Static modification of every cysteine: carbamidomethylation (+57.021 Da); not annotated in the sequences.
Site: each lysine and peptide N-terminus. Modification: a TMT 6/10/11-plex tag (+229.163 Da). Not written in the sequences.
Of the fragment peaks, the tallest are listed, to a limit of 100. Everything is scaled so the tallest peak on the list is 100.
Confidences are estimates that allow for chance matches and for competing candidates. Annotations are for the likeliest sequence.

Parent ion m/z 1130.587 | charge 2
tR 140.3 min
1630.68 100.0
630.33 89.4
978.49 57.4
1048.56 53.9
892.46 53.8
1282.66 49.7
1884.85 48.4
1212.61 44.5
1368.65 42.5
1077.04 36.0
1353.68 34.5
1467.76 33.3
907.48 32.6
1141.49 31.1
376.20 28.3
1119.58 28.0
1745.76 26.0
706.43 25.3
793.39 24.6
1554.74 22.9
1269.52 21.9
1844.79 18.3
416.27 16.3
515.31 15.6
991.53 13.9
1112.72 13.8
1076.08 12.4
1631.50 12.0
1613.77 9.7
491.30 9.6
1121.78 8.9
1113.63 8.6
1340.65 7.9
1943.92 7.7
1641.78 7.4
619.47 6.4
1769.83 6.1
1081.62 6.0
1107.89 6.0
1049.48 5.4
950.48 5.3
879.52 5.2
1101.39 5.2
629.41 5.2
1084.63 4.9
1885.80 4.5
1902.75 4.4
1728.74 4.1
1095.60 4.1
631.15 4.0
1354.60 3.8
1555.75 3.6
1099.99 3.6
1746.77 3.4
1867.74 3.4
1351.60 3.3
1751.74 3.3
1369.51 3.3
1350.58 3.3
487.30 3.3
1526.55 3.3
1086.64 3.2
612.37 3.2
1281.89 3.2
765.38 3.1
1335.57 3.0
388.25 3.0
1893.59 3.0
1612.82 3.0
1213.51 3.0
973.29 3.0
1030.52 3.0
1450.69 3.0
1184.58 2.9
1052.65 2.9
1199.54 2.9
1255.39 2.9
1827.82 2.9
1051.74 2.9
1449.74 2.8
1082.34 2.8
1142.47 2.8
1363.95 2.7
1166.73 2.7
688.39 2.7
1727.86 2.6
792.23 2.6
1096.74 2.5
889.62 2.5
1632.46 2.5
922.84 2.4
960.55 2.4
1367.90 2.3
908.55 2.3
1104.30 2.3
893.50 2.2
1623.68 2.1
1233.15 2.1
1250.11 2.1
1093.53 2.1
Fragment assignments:
m/z 376.20: y1
m/z 388.25: a2
m/z 416.27: b2
m/z 487.30: a3
m/z 491.30: y2
m/z 515.31: b3
m/z 612.37: b4-H2O
m/z 619.47: y3
m/z 630.33: b4
m/z 631.15: b4 isotope
m/z 688.39: y4-H2O
m/z 706.43: y4
m/z 765.38: a5
m/z 793.39: b5
m/z 879.52: a6
m/z 892.46: y5
m/z 893.50: y5 isotope
m/z 907.48: b6
m/z 908.55: b6 isotope
m/z 950.48: a7
m/z 960.55: b7-H2O
m/z 978.49: b7
m/z 991.53: y6
m/z 1030.52: y7-H2O
m/z 1048.56: y7
m/z 1049.48: y7 isotope
m/z 1119.58: y8
m/z 1121.78: p-H2O 2+
m/z 1141.49: b8
m/z 1142.47: b8 isotope
m/z 1184.58: a9
m/z 1212.61: b9
m/z 1213.51: b9 isotope
m/z 1269.52: b10
m/z 1282.66: y9
m/z 1340.65: a11
m/z 1350.58: b11-H2O
m/z 1351.60: b11-NH3
m/z 1353.68: y10
m/z 1354.60: y10 isotope
m/z 1368.65: b11
m/z 1369.51: b11 isotope
m/z 1449.74: y11-H2O
m/z 1450.69: y11-NH3
m/z 1467.76: y11
m/z 1554.74: b12
m/z 1555.75: b12 isotope
m/z 1612.82: y12-H2O
m/z 1613.77: y12-NH3 or a13
m/z 1623.68: b13-H2O
m/z 1630.68: y12
m/z 1631.50: y12 isotope
m/z 1641.78: b13
m/z 1727.86: y13-H2O
m/z 1728.74: y13-NH3
m/z 1745.76: y13
m/z 1746.77: y13 isotope
m/z 1751.74: b14-H2O
m/z 1769.83: b14
m/z 1827.82: y14-NH3
m/z 1844.79: y14
m/z 1884.85: b15
m/z 1885.80: b15 isotope
m/z 1943.92: y15
Putative IDs:
1. SVVDYNAYAGVWSQDK [99%]
Mods: only the fixed ones | Monoisotopic mass: 2259.1577 Da | Matched intensity: 86% | Backbone bonds with an ion: 15 of 15 | Precursor neutral mass: 2259.159 Da | Residues whose order the peaks leave open: none

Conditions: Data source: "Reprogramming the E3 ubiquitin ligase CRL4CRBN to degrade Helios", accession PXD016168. The sample comes from Homo sapiens. Recorded for this sample: run type: fraction series; strain: Jurkat; material: cells; health: T-cell acute lymphoblastic leukemia cell line; time: 4 hours; tmt channels: vehicle (DMSO) x3, ALV1 1 µM, ALV2 1 µM; fraction: 5. Peptides were generated by digestion with trypsin. Spectra were recorded on Orbitrap Fusion Lumos using CID fragmentation. Expect fragment mass errors of up to 0.5 m/z.